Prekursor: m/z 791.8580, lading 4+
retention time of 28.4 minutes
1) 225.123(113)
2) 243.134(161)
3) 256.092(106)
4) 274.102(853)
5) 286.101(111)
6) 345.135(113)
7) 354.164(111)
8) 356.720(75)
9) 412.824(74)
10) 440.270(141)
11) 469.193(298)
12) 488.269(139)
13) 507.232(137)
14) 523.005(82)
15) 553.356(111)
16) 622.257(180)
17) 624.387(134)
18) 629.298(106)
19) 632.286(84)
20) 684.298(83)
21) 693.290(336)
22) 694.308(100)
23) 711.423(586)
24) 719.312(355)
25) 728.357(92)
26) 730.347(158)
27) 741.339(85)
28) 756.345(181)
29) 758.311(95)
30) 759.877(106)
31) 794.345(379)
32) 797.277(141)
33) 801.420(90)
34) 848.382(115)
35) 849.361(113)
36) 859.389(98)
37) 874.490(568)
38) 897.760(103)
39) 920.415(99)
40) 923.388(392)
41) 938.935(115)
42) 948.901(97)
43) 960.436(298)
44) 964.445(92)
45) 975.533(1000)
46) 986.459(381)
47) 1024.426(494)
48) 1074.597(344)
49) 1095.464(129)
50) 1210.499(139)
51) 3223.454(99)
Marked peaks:
* 256.09 = b3-H2O
* 274.10 = b3
* 345.14 = b4
* 440.27 = y3
* 488.27 = y8 2+
* 553.36 = y4
* 624.39 = y5
* 711.42 = y6
* 874.49 = y7
* 975.53 = y8
* 986.46 = y17 2+
* 1074.60 = y9
Sequences that fit:
- TGDAESSEMQRPPPDC[+57.0215]DDTVTYSALHKR as its M+1 isotope (prob. 90%)
Mods: carbamidomethylation on C16
Formula: C129H203N39O50S2
Calculated monoisotopic mass: 3162.3982 Da
Intensity explained: 42%
Source protein: B-cell receptor CD22 (CD22, P20273)
Position in protein: 775-802
Order not fixed by the main ion series: T1-D3, E5-R11, P12-T19, H26-R28

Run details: Sample organism: Homo sapiens. The sample: clinical group: rheumatoid arthritis; material: CD8+ T cells; treatment: tocilizumab; time: 4 months; method: LC-MS/MS Q Exactive. Protein cleavage by trypsin. The technique used to fragment the peptides was HCD.